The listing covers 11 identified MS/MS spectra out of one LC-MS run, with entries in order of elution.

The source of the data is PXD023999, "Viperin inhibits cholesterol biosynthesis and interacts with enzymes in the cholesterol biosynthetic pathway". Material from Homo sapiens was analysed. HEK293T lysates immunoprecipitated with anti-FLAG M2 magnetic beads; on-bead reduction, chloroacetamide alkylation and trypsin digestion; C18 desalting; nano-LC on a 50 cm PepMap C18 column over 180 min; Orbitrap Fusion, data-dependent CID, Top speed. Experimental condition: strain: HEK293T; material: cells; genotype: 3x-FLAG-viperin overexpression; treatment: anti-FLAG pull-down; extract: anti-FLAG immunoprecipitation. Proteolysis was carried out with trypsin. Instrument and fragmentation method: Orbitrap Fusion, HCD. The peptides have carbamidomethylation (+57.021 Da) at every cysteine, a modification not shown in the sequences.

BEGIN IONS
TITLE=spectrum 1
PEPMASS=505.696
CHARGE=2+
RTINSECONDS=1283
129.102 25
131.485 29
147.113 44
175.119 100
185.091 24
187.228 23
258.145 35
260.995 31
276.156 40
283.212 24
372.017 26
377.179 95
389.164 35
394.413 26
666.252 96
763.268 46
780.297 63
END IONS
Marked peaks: 175.119 [y1], 377.179 [y3], 666.252 [y5], 780.297 [y6], 763.268 [y6-17]
Interpretation: ETNCESDR
Reliability: near certain
Other possibilities: n/a
Bonds covered: 4 of 7
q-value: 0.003
Organism: Homo sapiens
Residues the ladder does not order: E1-T2, C4-E5, S6-D7

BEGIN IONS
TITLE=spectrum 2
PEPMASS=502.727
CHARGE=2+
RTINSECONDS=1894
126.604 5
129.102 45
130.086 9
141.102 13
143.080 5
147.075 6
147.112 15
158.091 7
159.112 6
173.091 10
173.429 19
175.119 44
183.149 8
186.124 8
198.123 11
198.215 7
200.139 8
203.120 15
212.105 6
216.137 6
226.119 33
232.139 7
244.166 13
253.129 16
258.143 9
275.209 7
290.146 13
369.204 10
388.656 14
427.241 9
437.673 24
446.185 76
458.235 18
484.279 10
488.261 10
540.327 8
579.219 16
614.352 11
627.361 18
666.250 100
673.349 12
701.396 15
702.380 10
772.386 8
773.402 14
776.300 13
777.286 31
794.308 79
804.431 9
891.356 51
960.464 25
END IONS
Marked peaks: 175.119 [y1], 290.146 [y2], 579.219 [y4], 666.250 [y5], 794.308 [y6], 891.356 [y7], 446.185 [y7^2], 158.091 [y1-17], 776.300 [y6-18], 777.286 [y6-17], 388.656 [y6-18^2], 437.673 [y7-17^2], 183.149 [a2], 198.123 [internal-PQ-28], 226.119 [internal-PQ]
Interpretation: IPQSCEDR
Reliability: near certain
Other possibilities: n/a
Bonds covered: 6 of 7
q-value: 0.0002
Organism: Homo sapiens
Residues the ladder does not order: C5-E6

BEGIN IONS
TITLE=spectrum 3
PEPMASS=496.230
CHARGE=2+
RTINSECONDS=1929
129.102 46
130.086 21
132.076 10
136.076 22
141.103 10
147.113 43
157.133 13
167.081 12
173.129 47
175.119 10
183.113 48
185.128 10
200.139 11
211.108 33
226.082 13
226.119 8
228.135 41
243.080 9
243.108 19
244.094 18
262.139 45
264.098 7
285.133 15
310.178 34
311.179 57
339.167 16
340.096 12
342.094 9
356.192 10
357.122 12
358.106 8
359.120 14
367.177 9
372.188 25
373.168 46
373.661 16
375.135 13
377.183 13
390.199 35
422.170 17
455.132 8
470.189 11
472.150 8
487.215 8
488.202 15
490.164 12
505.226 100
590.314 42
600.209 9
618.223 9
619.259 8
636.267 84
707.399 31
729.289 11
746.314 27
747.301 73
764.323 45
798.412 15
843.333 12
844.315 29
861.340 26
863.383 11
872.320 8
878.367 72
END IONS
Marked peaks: 147.113 [y1], 262.139 [y2], 390.199 [y3], 505.226 [y4], 636.267 [y5], 764.323 [y6], 878.367 [y7], 228.135 [b2], 356.192 [b3], 129.102 [y1-18], 130.086 [y1-17], 372.188 [y3-18], 373.168 [y3-17], 487.215 [y4-18], 488.202 [y4-17], 746.314 [y6-18], 747.301 [y6-17], 373.661 [y6-18^2], 861.340 [y7-17], 211.108 [b2-17], 339.167 [b3-17], 200.139 [a2], 243.108 [internal-NQ], 244.094 [internal-DQ], 359.120 [internal-DQD], 375.135 [internal-QMD], 490.164 [internal-MDQD]
Interpretation: LNQMDQDK
Reliability: near certain
Other possibilities: n/a
Bonds covered: 7 of 7
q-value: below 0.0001
Organism: Homo sapiens
Residues the ladder does not order: none

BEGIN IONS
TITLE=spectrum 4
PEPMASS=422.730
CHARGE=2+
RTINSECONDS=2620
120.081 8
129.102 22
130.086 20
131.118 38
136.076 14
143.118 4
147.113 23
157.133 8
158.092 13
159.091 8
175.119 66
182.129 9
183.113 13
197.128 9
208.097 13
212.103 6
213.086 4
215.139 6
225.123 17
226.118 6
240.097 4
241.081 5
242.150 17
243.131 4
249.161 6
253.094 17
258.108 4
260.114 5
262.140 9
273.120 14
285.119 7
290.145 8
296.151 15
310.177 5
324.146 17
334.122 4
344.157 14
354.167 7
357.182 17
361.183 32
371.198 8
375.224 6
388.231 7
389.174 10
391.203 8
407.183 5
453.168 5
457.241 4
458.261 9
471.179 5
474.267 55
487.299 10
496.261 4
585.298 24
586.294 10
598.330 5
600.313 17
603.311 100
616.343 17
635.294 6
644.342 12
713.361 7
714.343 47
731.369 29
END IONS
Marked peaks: 175.119 [y1], 290.145 [y2], 361.183 [y3], 474.267 [y4], 603.311 [y5], 731.369 [y6], 242.150 [b2], 158.092 [y1-17], 273.120 [y2-17], 344.157 [y3-17], 457.241 [y4-17], 585.298 [y5-18], 713.361 [y6-18], 714.343 [y6-17], 357.182 [y6-18^2], 225.123 [b2-17], 354.167 [b3-17], 240.097 [internal-QE-18], 258.108 [internal-QE]
Interpretation: LQELADR
Reliability: near certain
Other possibilities: n/a
Bonds covered: 6 of 6
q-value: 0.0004
Organism: Homo sapiens
Residues the ladder does not order: none

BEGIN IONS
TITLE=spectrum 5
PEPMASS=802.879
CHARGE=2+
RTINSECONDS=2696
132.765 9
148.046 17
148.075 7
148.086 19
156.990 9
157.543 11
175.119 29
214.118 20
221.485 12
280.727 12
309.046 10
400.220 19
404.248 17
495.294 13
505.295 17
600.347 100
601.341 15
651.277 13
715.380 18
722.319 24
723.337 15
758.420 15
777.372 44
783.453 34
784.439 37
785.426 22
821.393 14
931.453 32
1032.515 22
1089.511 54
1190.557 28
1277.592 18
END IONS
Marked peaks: 175.119 [y1], 600.347 [y5], 715.380 [y6], 931.453 [y8], 1089.511 [y10], 1190.557 [y11], 1277.592 [y12], 214.118 [b2]
Interpretation: VNNSTGTSEDPSLQR
Reliability: near certain
Other possibilities: n/a
Bonds covered: 8 of 14
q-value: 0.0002
Organism: Homo sapiens
Residues the ladder does not order: V1-N2, G6-T7, S8-E9, P11-Q14

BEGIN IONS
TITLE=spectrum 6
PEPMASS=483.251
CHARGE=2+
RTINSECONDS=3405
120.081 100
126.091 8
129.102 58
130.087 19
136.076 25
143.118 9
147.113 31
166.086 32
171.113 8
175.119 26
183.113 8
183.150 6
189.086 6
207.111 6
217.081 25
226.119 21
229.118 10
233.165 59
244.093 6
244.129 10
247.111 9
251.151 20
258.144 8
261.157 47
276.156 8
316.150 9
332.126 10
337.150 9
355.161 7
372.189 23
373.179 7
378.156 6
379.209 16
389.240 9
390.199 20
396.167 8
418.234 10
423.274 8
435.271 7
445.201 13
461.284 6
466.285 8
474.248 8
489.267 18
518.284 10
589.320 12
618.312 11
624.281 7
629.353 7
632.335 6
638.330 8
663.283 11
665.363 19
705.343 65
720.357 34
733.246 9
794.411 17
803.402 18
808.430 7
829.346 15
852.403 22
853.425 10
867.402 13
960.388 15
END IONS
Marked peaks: 147.113 [y1], 390.199 [y3], 489.267 [y4], 618.312 [y5], 852.403 [y7], 261.157 [b2], 705.343 [b6], 129.102 [y1-18], 130.087 [y1-17], 244.129 [y2-17], 372.189 [y3-18], 373.179 [y3-17], 233.165 [a2], 474.248 [parent-18^2], 189.086 [internal-SE-28], 217.081 [internal-SE], 229.118 [internal-EV], 244.093 [internal-EN], 316.150 [internal-SEV], 120.081 [Imm-F]
Interpretation: LFSEVENK
Reliability: near certain
Other possibilities: n/a
Bonds covered: 7 of 7
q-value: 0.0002
Organism: Homo sapiens
Residues the ladder does not order: none

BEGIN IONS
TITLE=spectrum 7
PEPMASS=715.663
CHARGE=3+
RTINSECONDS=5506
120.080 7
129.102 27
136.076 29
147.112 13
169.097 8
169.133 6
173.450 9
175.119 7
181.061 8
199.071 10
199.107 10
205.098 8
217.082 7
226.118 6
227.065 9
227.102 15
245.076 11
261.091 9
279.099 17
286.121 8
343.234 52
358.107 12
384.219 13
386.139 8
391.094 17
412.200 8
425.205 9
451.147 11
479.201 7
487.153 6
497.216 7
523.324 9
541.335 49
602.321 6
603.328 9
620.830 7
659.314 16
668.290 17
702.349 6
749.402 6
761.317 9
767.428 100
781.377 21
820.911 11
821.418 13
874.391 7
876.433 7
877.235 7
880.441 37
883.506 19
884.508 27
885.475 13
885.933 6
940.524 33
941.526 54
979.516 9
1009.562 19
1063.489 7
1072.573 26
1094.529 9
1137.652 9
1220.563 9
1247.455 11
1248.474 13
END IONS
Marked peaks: 147.112 [y1], 343.234 [y3], 541.335 [y5], 767.428 [y7], 384.219 [y7^2], 1009.562 [y9], 1137.652 [y10], 820.911 [y14^2], 245.076 [b2], 129.102 [y1-18], 523.324 [y5-18], 876.433 [y15-18^2], 227.065 [b2-18], 358.107 [b3-18], 487.153 [b4-18], 877.235 [b7-18], 1247.455 [b10-18], 217.082 [a2], 391.094 [internal-CDD], 425.205 [internal-PEPT], 821.418 [y14^2 M+1]
Interpretation: EDMECDDLKELPEPTPVK
Reliability: very likely
Other possibilities: n/a
Bonds covered: 8 of 17
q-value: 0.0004
Organism: Homo sapiens
Residues the ladder does not order: E1-D2, M3-E4, C5-L8, E10-L11, P12-E13, P14-T15, P16-V17
Apparently also in the isolation window: MGPAMGPALGAGIER [z=2] - 175.119 [y1], 286.121 [b3], 602.321 [y6], 883.506 [y9], 940.524 [y10]

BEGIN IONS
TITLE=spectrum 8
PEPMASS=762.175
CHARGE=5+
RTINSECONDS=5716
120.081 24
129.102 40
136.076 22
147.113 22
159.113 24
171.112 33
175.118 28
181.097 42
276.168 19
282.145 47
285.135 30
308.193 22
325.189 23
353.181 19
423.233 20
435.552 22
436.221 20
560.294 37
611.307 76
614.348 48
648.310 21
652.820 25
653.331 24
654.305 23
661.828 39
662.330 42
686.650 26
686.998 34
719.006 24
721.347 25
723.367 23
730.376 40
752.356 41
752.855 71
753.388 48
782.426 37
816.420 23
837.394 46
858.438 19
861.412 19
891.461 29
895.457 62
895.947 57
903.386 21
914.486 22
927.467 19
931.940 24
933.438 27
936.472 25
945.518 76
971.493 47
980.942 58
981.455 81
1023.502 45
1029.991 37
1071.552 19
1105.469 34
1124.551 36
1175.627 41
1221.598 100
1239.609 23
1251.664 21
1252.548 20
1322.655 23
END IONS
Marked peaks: 175.118 [y1], 276.168 [y2], 423.233 [y3], 560.294 [y4], 723.367 [y5], 837.394 [y6], 936.472 [y7], 1023.502 [y8], 1124.551 [y9], 1221.598 [y10], 611.307 [y10^2], 1322.655 [y11], 661.828 [y11^2], 914.486 [y16^2], 353.181 [b3], 652.820 [y11-18^2], 752.356 [y13-17^2], 730.376 [b13-18^2], 981.455 [b17-18^2], 1029.991 [b18-18^2], 325.189 [a3], 120.081 [Imm-F], 136.076 [Imm-Y], 662.330 [y11^2 M+1], 752.855 [y13-17^2 M+1]
Interpretation: [-17.0265]-QQLVLRGPDETKEEEEDPPLPTTPTSVNYHFTR
Reliability: very likely
Other possibilities: n/a
Bonds covered: 13 of 32
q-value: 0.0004
Organism: Homo sapiens
Residues the ladder does not order: Q1-L3, V4-D17, P18-T22

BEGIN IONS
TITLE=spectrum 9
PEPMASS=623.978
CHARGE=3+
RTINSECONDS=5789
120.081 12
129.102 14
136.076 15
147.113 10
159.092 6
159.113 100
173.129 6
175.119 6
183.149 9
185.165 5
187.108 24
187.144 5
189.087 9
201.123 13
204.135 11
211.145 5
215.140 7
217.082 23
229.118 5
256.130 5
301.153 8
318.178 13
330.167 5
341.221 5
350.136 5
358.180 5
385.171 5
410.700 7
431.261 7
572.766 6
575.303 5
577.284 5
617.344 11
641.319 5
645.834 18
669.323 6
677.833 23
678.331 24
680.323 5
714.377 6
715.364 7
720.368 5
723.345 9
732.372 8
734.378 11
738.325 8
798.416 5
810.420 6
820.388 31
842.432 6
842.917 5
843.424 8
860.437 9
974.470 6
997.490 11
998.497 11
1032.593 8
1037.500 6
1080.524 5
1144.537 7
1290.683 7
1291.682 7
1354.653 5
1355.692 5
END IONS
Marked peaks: 147.113 [y1], 204.135 [y2], 318.178 [y3], 431.261 [y4], 617.344 [y5], 732.372 [y6], 860.437 [y7], 997.490 [y8], 1144.537 [y9], 572.766 [y9^2], 1354.653 [y11], 677.833 [y11^2], 734.378 [y12^2], 187.108 [b2], 129.102 [y1-18], 301.153 [y3-17], 358.180 [y6-17^2], 842.432 [y7-18], 1080.524 [y9-64], 645.834 [y11-64^2], 669.323 [y11-17^2], 256.130 [b3-18], 385.171 [b4-18], 159.113 [a2], 183.149 [internal-LP-28], 189.087 [internal-SE-28], 211.145 [internal-LP], 217.082 [internal-SE], 330.167 [internal-SEL], 738.325 [internal-PIM[+15.9949]HQD], 159.092 [Imm-W], 678.331 [y11^2 M+1], 998.497 [y8 M+1]
Interpretation: SVSELPIM[+15.9949]HQDWLNGK
Reliability: near certain
Other possibilities: n/a
Bonds covered: 12 of 15
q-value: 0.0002
Residues the ladder does not order: S1-V2, S3-E4, P6-I7

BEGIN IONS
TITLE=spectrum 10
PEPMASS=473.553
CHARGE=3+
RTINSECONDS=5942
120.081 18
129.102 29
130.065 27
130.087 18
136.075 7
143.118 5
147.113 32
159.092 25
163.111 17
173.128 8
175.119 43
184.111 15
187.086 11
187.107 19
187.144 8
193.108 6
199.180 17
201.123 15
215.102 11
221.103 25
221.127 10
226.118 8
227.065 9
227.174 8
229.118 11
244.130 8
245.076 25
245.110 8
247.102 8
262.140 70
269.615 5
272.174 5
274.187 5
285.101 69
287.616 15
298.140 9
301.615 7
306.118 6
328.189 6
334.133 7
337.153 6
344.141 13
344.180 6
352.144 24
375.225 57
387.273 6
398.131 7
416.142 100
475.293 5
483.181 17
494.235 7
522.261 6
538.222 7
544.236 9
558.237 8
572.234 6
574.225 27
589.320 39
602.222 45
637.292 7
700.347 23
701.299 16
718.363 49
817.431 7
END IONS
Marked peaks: 147.113 [y1], 262.140 [y2], 375.225 [y3], 589.320 [y5], 718.363 [y6], 817.431 [y7], 285.101 [b2], 416.142 [b3], 602.222 [b4], 301.615 [b4^2], 129.102 [y1-18], 130.087 [y1-17], 244.130 [y2-18], 245.110 [y2-17], 700.347 [y6-18], 221.103 [b2-64], 352.144 [b3-64], 398.131 [b3-18], 538.222 [b4-64], 637.292 [b5-64], 574.225 [a4], 187.107 [internal-DV-28], 201.123 [internal-VE-28], 215.102 [internal-DV], 227.065 [internal-ED-18], 229.118 [internal-VE], 245.076 [internal-ED], 328.189 [internal-DVL], 159.092 [Imm-W]
Interpretation: M[+15.9949]HMWVEDVLDK
Reliability: near certain
Other possibilities: n/a
Bonds covered: 8 of 10
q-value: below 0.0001
Organism: Homo sapiens
Residues the ladder does not order: M1-H2, D7-V8

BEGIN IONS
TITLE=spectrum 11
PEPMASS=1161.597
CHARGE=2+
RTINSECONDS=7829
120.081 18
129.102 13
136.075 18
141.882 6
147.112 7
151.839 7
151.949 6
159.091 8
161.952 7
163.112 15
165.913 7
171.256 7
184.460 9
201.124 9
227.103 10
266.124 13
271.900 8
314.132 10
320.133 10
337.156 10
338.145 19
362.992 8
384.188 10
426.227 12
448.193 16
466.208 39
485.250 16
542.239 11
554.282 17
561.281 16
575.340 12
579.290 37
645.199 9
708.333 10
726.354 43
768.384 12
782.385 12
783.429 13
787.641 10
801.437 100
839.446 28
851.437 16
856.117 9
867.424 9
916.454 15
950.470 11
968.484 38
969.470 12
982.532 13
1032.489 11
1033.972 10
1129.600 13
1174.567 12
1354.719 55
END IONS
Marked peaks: 147.112 [y1], 575.340 [y5], 801.437 [y7], 916.454 [y8], 1354.719 [y12], 338.145 [b3], 466.208 [b4], 579.290 [b5], 726.354 [b6], 839.446 [b7], 968.484 [b8], 129.102 [y1-18], 783.429 [y7-18], 320.133 [b3-18], 448.193 [b4-18], 561.281 [b5-18], 708.333 [b6-18], 950.470 [b8-18], 227.103 [internal-EP], 266.124 [internal-HQ], 314.132 [internal-PES], 554.282 [internal-PEVLD], 120.081 [Imm-F]
Interpretation: EAHQLFLEPEVLDPESVELK
Reliability: near certain
Other possibilities: n/a
Bonds covered: 10 of 19
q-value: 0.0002
Organism: Homo sapiens
Residues the ladder does not order: E1-H3, P9-L12, P14-E15, S16-L19